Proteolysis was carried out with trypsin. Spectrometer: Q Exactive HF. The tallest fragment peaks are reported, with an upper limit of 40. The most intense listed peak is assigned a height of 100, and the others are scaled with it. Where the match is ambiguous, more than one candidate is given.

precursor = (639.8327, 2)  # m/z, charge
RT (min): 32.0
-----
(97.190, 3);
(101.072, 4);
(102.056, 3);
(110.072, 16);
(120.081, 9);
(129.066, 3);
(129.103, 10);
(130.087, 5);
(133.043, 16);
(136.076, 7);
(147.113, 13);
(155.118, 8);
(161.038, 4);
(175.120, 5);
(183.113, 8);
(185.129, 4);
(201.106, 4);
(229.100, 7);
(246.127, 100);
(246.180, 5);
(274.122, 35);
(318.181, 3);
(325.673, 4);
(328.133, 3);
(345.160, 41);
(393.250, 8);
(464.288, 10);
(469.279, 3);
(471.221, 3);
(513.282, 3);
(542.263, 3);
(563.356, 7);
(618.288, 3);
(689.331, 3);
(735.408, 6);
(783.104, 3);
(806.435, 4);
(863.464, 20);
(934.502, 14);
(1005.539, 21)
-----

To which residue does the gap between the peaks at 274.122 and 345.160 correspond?
Taking the difference yields 71.038, in agreement with alanine (A), residue mass 71.037.

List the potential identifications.
* C[+57.0215]LAAGAGDVAFVK: 99%

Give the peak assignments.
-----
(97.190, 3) n/a;
(101.072, 4) AG-CO internal;
(102.056, 3) n/a;
(110.072, 16) n/a;
(120.081, 9) imm. F;
(129.066, 3) AG internal;
(129.103, 10) y1-H2O;
(130.087, 5) y1-NH3;
(133.043, 16) a1;
(136.076, 7) n/a;
(147.113, 13) y1;
(155.118, 8) n/a;
(161.038, 4) n/a;
(175.120, 5) n/a;
(183.113, 8) n/a;
(185.129, 4) LA internal;
(201.106, 4) n/a;
(229.100, 7) n/a;
(246.127, 100) a2;
(246.180, 5) y2;
(274.122, 35) b2;
(318.181, 3) VAF internal;
(325.673, 4) n/a;
(328.133, 3) n/a;
(345.160, 41) b3;
(393.250, 8) y3;
(464.288, 10) y4;
(469.279, 3) n/a;
(471.221, 3) n/a;
(513.282, 3) n/a;
(542.263, 3) n/a;
(563.356, 7) y5;
(618.288, 3) n/a;
(689.331, 3) n/a;
(735.408, 6) y7;
(783.104, 3) n/a;
(806.435, 4) y8;
(863.464, 20) y9;
(934.502, 14) y10;
(1005.539, 21) y11
-----

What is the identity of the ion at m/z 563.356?
The ion y5 accounts for m/z 563.356: the last 5 residues (VAFVK), charge 1+.

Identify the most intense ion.
The peak at m/z 246.127 is assigned to a2, which represents the first 2 residues (CL), charge 1+, minus CO.

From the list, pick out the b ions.
b2 and b3.

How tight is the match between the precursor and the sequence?
Compared with the calculated m/z (639.8292), the error amounts to +5.5 ppm.